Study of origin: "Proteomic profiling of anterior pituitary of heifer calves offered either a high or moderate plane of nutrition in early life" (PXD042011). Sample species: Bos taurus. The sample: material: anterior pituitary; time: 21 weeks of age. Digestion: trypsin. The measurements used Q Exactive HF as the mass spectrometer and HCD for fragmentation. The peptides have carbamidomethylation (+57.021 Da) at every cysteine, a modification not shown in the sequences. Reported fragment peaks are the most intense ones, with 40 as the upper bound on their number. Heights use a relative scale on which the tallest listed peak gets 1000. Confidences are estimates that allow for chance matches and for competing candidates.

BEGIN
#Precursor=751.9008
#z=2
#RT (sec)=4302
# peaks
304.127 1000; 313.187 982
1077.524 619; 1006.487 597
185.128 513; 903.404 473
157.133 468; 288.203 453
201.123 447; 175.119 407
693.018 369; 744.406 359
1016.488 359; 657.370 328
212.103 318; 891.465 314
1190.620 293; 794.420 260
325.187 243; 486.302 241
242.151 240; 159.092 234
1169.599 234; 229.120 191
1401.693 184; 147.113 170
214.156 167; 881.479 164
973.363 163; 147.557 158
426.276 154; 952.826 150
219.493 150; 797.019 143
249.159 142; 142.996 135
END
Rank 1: ALQIADFSGNPLTR (prob. 0.99)
Modifications: none
Chemical formula: C66H107N19O21
Theoretical neutral mass: 1501.7889 Da
Precursor error: -1.2 ppm
Cleavages seen: 9 of 13
Peak identities:
mz,ion
157.133,a2
175.119,y1
185.128,b2
212.103,internal NP
214.156,internal LQ-CO
242.151,internal LQ
313.187,b3
325.187,internal NPL
426.276,b4
486.302,y4
657.370,y6
744.406,y7
891.465,y8
1006.487,y9
1077.524,y10
1190.620,y11